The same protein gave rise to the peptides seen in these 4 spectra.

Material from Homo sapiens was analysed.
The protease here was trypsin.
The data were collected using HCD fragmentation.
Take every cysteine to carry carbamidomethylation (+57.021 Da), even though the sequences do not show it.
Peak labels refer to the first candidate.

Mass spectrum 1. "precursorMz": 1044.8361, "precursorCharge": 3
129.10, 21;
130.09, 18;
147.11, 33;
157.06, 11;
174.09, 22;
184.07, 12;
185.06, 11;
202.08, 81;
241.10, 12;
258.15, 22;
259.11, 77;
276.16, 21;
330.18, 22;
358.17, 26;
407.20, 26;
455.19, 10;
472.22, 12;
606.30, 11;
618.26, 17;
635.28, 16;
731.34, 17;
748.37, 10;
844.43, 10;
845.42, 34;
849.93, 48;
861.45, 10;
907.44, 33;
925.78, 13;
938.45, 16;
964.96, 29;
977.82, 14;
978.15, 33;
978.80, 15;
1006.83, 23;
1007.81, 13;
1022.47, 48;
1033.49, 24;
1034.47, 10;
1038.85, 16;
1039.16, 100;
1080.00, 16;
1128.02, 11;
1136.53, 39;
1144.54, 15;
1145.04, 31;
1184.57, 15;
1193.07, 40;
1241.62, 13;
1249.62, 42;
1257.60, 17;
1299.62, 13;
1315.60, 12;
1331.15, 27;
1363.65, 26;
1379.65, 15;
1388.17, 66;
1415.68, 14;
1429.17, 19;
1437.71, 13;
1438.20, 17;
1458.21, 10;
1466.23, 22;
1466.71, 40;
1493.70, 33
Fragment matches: 147.11 [y1 +K]; 276.16 [y2 +E]; 407.20 [y3 +M]; 606.30 [y5 +AQ]; 845.42 [y8 +PAA]; 1257.60 [y11 +PWE]; 849.93 [y14++ +RER]; 907.44 [y15++ +D]; 964.96 [y16++ +D]; 1022.47 [y17++ +D]; 1080.00 [y18++ +D]; 1136.53 [y19++ +L]; 1249.62 [y21++ +LI]; 1331.15 [y22++ +Y]; 1388.17 [y23++ +N]; 1437.71 [y24++ +V]; 1466.23 [y25++ +G]; 1006.83 [y26+++ +S]; 202.08 [b2 +NS]; 259.11 [b3 +G]; 358.17 [b4 +V]; 472.22 [b5 +N]; 635.28 [b6 +Y]; 748.37 [b7 +L]; 861.45 [b8 +I]; 938.45 [b16++]; 1144.54 [b19++ +PWE]; 1193.07 [b20++ +P]; 1299.62 [b23++ +AAA]; 1363.65 [b24++ +Q]; 1429.17 [b25++ +M]; 1493.70 [b26++ +E]; 129.10 [y1-H2O]; 130.09 [y1-NH3]; 258.15 [y2-H2O]; 1128.02 [y19-NH3++]; 1379.65 [y23-NH3++]; 184.07 [b2-H2O]; 185.06 [b2-NH3]; 241.10 [b3-H2O]; 455.19 [b5-NH3]; 618.26 [b6-NH3]; 731.34 [b7-NH3]; 844.43 [b8-NH3]; 1184.57 [b20-NH3++]; 174.09 [a2]; 330.18 [a4]; 1039.16 [precursor-NH3+++]; 1145.04 [b19++ isotope]
Match: NSGVNYLILDDDDRERPWEPAAAQMEK, 99%

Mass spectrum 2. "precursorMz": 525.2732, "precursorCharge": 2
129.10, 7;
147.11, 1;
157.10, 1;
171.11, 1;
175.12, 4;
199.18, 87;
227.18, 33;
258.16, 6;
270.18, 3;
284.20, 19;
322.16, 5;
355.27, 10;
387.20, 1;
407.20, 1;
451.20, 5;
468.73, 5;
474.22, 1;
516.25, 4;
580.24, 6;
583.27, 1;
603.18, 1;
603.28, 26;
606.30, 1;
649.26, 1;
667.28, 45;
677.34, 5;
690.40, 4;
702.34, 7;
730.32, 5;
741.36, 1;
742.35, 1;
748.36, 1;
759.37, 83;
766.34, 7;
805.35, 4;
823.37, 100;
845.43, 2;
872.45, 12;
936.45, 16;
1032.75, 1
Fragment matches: 175.12 [y1 +R]; 322.16 [y2 +M[Oxidation]]; 451.20 [y3 +E]; 580.24 [y4 +E]; 667.28 [y5 +S]; 766.34 [y6 +V]; 823.37 [y7 +G]; 936.45 [y8 +L]; 468.73 [y8++]; 227.18 [b2 +IL]; 284.20 [b3 +G]; 258.16 [y2-CH4SO]; 387.20 [y3-CH4SO]; 516.25 [y4-CH4SO]; 603.28 [y5-CH4SO]; 649.26 [y5-H2O]; 759.37 [y7-CH4SO]; 805.35 [y7-H2O]; 872.45 [y8-CH4SO]; 199.18 [a2]; 129.10 [int GV-CO]; 157.10 [int GV]; 171.11 [int LG]; 270.18 [int LGV]
Match: ILGVSEEM[Oxidation]R, 99%

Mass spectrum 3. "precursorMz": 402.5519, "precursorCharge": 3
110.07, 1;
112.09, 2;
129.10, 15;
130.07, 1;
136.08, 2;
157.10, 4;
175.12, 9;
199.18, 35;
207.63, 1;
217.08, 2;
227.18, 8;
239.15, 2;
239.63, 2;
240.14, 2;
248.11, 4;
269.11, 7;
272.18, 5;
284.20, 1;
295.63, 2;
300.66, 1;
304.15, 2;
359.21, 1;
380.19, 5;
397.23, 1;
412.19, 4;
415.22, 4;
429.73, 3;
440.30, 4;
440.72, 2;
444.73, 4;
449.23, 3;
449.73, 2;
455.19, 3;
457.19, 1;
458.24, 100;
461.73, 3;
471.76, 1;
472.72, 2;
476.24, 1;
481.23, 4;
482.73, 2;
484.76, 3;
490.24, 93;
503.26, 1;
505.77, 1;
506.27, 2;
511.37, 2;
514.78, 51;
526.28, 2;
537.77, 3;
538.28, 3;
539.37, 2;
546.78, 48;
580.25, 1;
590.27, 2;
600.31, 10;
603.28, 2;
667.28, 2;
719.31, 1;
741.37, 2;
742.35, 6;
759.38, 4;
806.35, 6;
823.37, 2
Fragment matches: 175.12 [y1 +R]; 239.63 [y3++ +M[Oxidation]R]; 304.15 [y4++ +E]; 823.37 [y6 +SE]; 412.19 [y6++]; 461.73 [y7++ +V]; 490.24 [y8++ +G]; 546.78 [y9++ +L]; 227.18 [b2 +IL]; 284.20 [b3 +G]; 207.63 [y3-CH4SO++]; 590.27 [y4-NH3]; 719.31 [y5-NH3]; 759.38 [y6-CH4SO]; 806.35 [y6-NH3]; 380.19 [y6-CH4SO++]; 429.73 [y7-CH4SO++]; 458.24 [y8-CH4SO++]; 481.23 [y8-H2O++]; 514.78 [y9-CH4SO++]; 537.77 [y9-H2O++]; 199.18 [a2]; 129.10 [int GV-CO]; 157.10 [int GV]; 217.08 [int SE]; 112.09 [imm(R-NH3)]; 538.28 [y9-H2O++ isotope]
Match: ILGVSEEM[Oxidation]RR, 99%

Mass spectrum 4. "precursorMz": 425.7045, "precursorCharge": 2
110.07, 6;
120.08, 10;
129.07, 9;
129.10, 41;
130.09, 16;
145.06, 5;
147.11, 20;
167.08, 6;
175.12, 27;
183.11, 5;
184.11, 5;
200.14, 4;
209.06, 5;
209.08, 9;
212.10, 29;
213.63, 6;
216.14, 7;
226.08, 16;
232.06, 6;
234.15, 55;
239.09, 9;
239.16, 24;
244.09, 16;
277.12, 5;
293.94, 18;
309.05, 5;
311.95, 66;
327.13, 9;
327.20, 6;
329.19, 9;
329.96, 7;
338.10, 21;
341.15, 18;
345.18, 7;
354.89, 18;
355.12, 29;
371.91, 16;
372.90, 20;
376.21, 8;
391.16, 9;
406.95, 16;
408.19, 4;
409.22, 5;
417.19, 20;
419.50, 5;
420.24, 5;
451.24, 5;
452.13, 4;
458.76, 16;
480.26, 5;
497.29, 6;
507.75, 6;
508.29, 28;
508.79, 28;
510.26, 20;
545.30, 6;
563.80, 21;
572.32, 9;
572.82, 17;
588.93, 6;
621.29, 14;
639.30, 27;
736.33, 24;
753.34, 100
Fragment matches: 147.11 [y1 +K]; 234.15 [y2 +S]; 510.26 [y4 +FE]; 639.30 [y5 +E]; 753.34 [y6 +N]; 212.10 [b2 +PN]; 341.15 [b3 +E]; 129.10 [y1-H2O]; 130.09 [y1-NH3]; 216.14 [y2-H2O]; 345.18 [y3-H2O]; 621.29 [y5-H2O]; 184.11 [a2]; 417.19 [precursor-NH3++]; 391.16 [int NEF]; 120.08 [imm(F)]
Match: PNEFESK, 98%

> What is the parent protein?
Breast cancer anti-estrogen resistance protein 3 (BCAR3, O75815).

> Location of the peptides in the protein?
NSGVNYLILDDDDRERPWEPAAAQMEK (470-496), PNEFESK (517-523), ILGVSEEMR (566-574), ILGVSEEMRR (566-575).

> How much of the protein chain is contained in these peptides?
44 of 825 residues covered (5%).